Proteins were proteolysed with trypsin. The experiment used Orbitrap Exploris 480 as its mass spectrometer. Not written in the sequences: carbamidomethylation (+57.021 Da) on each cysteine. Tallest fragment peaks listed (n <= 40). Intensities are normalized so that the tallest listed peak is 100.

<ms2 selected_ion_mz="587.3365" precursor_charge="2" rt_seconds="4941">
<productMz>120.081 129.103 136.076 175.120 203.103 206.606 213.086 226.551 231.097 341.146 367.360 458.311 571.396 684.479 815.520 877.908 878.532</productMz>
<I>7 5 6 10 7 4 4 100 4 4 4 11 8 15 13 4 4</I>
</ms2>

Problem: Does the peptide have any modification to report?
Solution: No modification to report.

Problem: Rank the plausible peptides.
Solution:
- AGTEMLIGLLR (prob. 0.99)

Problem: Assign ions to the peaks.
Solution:
- y1, 175.120
- b4-H2O, 341.146
- y4, 458.311
- y5, 571.396
- y6, 684.479
- y7, 815.520